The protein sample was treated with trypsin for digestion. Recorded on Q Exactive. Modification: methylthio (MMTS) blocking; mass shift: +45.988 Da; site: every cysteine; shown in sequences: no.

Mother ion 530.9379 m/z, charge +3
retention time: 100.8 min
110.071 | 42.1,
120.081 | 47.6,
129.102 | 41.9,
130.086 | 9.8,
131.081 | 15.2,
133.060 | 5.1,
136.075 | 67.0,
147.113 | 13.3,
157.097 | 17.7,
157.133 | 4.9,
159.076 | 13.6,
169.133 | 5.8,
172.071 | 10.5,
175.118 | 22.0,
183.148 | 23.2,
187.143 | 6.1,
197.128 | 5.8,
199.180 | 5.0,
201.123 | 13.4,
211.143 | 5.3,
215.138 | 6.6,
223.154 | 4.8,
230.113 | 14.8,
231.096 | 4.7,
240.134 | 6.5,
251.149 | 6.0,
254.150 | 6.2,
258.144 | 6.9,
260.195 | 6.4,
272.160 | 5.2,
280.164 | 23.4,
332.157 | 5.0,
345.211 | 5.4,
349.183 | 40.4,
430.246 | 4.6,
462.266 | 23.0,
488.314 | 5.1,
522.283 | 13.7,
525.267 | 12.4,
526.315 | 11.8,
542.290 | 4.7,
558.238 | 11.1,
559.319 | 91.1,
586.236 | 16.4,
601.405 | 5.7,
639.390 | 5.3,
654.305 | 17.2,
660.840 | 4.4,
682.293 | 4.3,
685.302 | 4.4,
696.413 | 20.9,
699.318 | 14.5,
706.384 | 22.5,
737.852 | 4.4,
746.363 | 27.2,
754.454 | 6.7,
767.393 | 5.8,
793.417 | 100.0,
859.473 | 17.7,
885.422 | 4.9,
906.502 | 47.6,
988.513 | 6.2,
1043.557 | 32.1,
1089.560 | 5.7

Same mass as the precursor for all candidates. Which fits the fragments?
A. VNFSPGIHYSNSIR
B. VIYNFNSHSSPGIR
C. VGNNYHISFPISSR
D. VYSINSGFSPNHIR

Candidate C. For the b and y ions, the match counts are 2 for A, 2 for B, 15 for C and 2 for D.

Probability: 99%
Peak identities: immonium H 110.071, immonium F 120.081, a2 129.102, immonium Y 136.075, b2 157.097, int(GN) 172.071, y1 175.118, int(PI-CO) 183.148, int(IS) 201.123, int(PI) 211.143, int(HI-CO) 223.154, int(HI) 251.149, y5++ 280.164, y3-NH3 332.157, y3 349.183, y4 462.266, y9++ 522.283, precursor-NH3+++ 525.267, y5-NH3 542.290, y5 559.319, y11++ 660.840, b6 685.302, y6 706.384, y13-NH3++ 737.852, y13++ 746.363, y7 793.417, b8 885.422, y8 906.502, y9 1043.557
Further peaks fit a co-eluting peptide: SATQLTEYGLTHLR (3+), giving b2 159.076, y5 639.390, y6 696.413, y7 859.473, y8 988.513, y9 1089.560